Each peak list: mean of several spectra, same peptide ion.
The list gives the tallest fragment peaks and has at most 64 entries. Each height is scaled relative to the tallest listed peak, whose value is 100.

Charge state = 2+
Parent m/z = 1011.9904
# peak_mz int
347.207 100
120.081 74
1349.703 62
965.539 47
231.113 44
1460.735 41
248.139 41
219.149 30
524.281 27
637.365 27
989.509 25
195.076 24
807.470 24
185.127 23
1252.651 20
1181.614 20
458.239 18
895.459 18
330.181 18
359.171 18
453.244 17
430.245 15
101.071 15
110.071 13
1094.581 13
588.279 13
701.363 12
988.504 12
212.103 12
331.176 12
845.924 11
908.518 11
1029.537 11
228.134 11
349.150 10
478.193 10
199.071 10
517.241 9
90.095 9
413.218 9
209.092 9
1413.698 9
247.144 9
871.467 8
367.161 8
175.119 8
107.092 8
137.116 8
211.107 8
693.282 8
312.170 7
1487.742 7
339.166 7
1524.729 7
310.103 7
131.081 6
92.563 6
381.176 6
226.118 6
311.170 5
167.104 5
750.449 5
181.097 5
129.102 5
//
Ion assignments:
120.081,imm. F
1460.735,y15
219.149,a2
101.071,imm. Q
247.144,b2
Proposed peptide: VFM(cam)QPASEGTGIIAGGAM(ox)R(cam)
Match probability: 0.55

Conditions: Organism of origin: Escherichia coli. Fragmentation was carried out by HCD.